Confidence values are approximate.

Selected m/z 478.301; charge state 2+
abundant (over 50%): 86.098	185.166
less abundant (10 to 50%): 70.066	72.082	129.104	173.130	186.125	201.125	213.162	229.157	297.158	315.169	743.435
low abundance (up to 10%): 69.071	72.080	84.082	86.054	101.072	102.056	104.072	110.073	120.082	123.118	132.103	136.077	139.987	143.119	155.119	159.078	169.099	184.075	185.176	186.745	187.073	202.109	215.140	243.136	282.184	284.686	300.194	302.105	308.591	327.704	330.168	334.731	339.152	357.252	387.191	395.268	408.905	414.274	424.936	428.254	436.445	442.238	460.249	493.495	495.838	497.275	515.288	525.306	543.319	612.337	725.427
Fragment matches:
- 132.103: y1+ +L
- 229.157: y2+ +P
- 357.252: y3+ +K
- 414.274: y4+ +G
- 543.319: y5+ +E
- 743.435: y7+ +SL
- 213.162: b2+ +VI
- 300.194: b3+ +S
- 525.306: y5-H2O+
- 725.427: y7-H2O+
- 282.184: b3-H2O+
- 395.268: b4-H2O+
- 185.166: a2+
- 159.078: internal EG-CO
- 173.130: internal IS-CO
- 186.125: internal GK
- 187.073: internal EG
- 201.125: internal IS
- 215.140: internal LE-CO
- 243.136: internal LE
- 297.158: internal EGK-H2O
- 315.169: internal EGK
- 330.168: internal SLE
- 387.191: internal SLEG
- 428.254: internal LEGK
- 70.066: imm P
- 72.080: imm V
- 84.082: imm K-NH3
- 86.098: imm L/I
- 102.056: imm E
Likeliest peptide: VISLEGKPL 0.99
Modifications: none; Calculated monoisotopic mass: 954.5750 Da; Intensity explained: 72%; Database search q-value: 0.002

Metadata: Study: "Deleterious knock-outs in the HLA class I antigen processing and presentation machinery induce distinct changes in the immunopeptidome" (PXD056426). Source organism: Homo sapiens. Recorded for this sample: strain: HAP1; material: cultured cells; extract: HLA class I immunopeptides (W6/32 immunoprecipitation). Was there a digestion step? No, the peptides were measured without protease treatment. For these measurements the instrument was Q Exactive HF and fragmentation was done by HCD.